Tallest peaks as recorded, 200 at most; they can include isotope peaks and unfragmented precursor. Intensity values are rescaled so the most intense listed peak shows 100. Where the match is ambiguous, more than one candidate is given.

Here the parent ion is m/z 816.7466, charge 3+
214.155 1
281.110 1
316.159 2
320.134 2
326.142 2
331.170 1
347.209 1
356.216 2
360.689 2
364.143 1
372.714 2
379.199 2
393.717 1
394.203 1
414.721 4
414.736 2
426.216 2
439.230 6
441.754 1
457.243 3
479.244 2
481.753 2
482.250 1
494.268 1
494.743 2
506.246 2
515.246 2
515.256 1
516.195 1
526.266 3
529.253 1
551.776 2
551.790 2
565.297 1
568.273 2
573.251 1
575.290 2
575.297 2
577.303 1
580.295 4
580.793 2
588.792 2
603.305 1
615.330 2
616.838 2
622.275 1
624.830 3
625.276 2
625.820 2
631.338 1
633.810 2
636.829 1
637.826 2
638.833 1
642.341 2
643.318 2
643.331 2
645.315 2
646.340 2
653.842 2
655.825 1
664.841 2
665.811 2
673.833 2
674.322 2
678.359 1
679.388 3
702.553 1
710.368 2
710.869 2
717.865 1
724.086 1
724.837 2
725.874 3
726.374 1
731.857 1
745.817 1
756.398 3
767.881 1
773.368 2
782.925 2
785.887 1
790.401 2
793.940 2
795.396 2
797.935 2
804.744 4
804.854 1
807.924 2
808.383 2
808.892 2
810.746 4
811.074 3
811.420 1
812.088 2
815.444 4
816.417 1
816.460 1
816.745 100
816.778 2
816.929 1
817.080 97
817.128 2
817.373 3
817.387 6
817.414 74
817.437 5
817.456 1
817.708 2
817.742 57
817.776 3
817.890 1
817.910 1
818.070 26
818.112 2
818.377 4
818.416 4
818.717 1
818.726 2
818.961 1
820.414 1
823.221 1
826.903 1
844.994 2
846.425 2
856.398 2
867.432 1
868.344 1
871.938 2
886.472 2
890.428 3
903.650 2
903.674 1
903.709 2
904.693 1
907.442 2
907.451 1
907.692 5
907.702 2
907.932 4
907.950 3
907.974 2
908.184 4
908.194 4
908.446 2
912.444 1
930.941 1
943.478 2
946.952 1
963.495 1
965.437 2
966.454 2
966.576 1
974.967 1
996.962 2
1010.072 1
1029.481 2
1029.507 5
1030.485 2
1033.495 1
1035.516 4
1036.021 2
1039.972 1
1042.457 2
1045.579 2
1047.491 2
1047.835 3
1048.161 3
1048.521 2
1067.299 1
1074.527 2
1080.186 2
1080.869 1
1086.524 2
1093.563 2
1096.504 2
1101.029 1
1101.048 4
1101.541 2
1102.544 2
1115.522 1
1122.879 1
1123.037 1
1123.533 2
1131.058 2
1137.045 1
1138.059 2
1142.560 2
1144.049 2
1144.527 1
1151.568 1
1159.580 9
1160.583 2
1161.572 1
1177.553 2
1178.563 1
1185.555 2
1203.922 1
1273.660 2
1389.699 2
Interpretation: VRGDAGSIASDFLGDTAHSVIMTK
Confidence in the match: fairly high
Next best: none
PTMs: none
Error: +2.7 ppm
Bonds covered: 12 of 23
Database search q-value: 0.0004
Organism: Candidatus Lokiarchaeum
Observed mass: 2447.218 Da
Order not shown by the fragments: V1-S7, A9-S10, A17-I21
What each peak is: 379.199 y3 +MTK, 886.472 y8, 494.268 y9^2 +T, 551.776 y10^2 +D, 1159.580 y11 +G, 580.295 y11^2, 636.829 y12^2 +L, 710.368 y13^2 +F, 767.881 y14^2 +D, 643.318 b7, 756.398 b8 +I, 1029.507 b11 +ASD, 515.246 b11^2, 588.792 b12^2 +F, 645.315 b13^2 +L, 673.833 b14^2 +G, 1035.516 b21^2, 1101.048 b22^2 +M, 1151.568 b23^2 +T, 1142.560 y11-17, 506.246 b11-18^2, 664.841 b14-18^2, 773.368 b16-17^2, 808.383 b17-18^2, 808.892 b17-17^2, 810.746 precursor-18^3, 816.745 precursor^3, 580.793 y11^2 M+1, 710.869 y13^2 M+1, 811.074 precursor-18^3 M+1, 817.080 precursor^3 M+1, 1036.021 b21^2 M+1, 1101.541 b22^2 M+1, 1160.583 y11 M+1

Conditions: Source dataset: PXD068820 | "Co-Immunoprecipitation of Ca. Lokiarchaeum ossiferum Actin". Sample: Candidatus Lokiarchaeum ossiferum. Sample details: material: formaldehyde-crosslinked cell lysate; treatment: anti-Lokiactin antibody pull-down; extract: immunoprecipitation, on-bead digest. Digestion enzyme: trypsin. Instrument for these spectra: timsTOF HT.